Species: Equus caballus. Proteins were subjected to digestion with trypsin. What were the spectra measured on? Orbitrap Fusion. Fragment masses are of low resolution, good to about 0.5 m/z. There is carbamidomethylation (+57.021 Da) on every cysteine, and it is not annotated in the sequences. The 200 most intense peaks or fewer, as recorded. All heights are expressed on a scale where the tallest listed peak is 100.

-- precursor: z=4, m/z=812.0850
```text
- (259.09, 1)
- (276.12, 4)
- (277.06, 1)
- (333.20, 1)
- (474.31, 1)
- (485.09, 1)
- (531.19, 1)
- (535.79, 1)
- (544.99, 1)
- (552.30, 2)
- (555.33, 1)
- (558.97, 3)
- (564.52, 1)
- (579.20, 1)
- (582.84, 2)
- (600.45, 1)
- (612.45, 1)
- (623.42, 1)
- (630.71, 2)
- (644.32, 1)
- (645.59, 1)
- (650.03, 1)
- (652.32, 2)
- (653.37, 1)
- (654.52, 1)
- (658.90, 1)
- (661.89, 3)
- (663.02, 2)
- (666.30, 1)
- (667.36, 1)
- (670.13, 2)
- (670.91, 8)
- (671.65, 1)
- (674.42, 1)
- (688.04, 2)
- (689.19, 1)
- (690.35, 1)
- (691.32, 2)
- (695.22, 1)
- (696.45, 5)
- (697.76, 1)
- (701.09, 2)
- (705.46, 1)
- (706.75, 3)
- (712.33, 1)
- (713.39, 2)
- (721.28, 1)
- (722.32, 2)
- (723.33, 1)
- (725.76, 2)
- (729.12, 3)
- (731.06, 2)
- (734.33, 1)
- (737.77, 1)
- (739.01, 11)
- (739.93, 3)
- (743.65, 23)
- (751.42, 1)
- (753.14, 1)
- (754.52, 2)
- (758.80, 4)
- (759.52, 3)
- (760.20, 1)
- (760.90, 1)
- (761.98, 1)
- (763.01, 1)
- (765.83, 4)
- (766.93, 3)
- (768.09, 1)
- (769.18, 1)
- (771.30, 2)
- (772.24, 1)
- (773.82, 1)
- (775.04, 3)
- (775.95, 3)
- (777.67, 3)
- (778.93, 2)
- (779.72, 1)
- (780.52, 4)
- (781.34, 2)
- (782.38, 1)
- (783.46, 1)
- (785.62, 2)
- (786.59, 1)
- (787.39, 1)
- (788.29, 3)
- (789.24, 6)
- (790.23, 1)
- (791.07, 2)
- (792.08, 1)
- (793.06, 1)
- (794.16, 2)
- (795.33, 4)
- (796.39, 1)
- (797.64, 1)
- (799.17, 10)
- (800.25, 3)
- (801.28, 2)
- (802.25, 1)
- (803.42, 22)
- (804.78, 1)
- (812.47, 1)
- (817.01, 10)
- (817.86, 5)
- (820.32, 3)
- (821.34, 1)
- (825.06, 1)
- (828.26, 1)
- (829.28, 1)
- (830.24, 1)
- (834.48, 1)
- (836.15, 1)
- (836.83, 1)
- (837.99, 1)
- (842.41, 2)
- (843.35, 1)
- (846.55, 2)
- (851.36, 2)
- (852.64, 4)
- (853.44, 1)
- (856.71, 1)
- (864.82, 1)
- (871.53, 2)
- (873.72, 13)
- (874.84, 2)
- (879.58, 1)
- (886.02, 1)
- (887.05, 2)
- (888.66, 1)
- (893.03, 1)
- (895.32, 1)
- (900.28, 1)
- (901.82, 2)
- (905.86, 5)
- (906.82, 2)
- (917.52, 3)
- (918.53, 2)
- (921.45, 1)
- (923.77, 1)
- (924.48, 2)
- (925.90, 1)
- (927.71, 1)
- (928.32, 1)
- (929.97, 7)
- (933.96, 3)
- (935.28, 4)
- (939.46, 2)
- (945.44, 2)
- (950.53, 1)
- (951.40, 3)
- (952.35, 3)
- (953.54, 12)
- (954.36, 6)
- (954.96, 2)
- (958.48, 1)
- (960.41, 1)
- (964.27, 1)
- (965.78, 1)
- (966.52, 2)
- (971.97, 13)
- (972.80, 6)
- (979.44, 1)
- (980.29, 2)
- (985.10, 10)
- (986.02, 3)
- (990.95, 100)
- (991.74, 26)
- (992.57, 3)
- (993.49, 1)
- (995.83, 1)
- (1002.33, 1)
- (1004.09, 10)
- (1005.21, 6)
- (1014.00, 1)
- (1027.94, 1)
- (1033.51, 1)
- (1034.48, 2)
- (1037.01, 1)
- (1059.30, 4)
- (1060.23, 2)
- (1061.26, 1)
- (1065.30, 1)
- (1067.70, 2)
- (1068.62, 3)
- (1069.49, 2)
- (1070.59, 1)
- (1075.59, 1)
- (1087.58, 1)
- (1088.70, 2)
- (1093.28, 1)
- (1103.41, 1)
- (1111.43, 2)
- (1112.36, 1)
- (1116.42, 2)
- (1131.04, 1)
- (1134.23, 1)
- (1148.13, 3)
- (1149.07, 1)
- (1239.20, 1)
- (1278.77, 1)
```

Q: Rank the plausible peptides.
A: FQGPTCEMCQTCLGVCAEHKECVQCR, 99%

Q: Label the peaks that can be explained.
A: 851.36: y6, 739.01: y11²⁺, 817.01: y13²⁺, 873.72: y14²⁺, 953.54: y15²⁺, 1004.09: y16²⁺, 1148.13: y18²⁺, 971.97: y23³⁺, 990.95: y24³⁺, 276.12: b2, 820.32: b7, 951.40: b8, 799.17: b20³⁺, 803.42: b7-NH3 or y19-H2O³⁺, 985.10: y24-H2O³⁺ or y24-NH3³⁺, 821.34: b7 M+1